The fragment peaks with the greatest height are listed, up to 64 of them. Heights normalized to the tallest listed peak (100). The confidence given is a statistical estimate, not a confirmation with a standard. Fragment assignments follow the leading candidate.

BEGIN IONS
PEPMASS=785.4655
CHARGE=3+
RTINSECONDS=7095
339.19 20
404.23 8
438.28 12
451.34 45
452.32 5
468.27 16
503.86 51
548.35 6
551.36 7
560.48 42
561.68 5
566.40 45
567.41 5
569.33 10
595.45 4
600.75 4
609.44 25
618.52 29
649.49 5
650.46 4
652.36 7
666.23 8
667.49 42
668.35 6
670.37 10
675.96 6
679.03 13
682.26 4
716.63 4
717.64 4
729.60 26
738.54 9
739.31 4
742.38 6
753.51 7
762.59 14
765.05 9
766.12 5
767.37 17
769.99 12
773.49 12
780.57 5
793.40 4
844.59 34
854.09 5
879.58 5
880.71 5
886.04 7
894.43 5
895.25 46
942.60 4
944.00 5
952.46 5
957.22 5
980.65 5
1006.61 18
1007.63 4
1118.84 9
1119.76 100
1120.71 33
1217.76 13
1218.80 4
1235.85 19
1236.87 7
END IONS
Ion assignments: [(451.34, "y1 +K(+304.21)"), (566.40, "y2 +D"), (667.49, "y3 +T"), (780.57, "y4 +L"), (879.58, "y5 +V"), (980.65, "y6 +T"), (1235.85, "y9 +PTG"), (618.52, "y9^2"), (1006.61, "b7"), (503.86, "b7^2"), (1119.76, "b8 +L"), (560.48, "b8^2"), (738.54, "b12^2"), (844.59, "b14^2 +VL"), (895.25, "b15^2 +T"), (548.35, "y2-H2O"), (649.49, "y3-H2O"), (762.59, "y4-H2O"), (1217.76, "y9-H2O"), (551.36, "b8-H2O^2"), (679.03, "b11-H2O^2"), (729.60, "b12-H2O^2"), (886.04, "b15-H2O^2"), (452.32, "y1 iso1"), (567.41, "y2 iso1"), (668.35, "y3 iso1"), (1007.63, "b7 iso1"), (1120.71, "b8 iso1"), (1218.80, "y9-H2O iso1"), (1236.87, "y9 iso1")]
Candidate: (+304.21)-VTTSLEALPTGTVLTDK(+304.21) - 0.99
Modifications: a TMTpro tag on the N-terminus and a TMTpro tag on K17
Molecular formula: C92[13C]14H182N20[15N]4O34
Theoretical neutral mass: 2353.3601 Da
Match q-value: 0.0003
Protein match: Serine/threonine-protein kinase VRK3 (VRK3, Q8IV63)
Precursor neutral mass: 2353.375 Da

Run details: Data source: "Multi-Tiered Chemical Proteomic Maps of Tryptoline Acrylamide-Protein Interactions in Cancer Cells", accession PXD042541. Taxon: Homo sapiens. Conditions of this sample: strain: Ramos; material: cells. Protease: trypsin. Precursor fragmentation: CID. Fragment masses are of low resolution, good to about 0.5 m/z.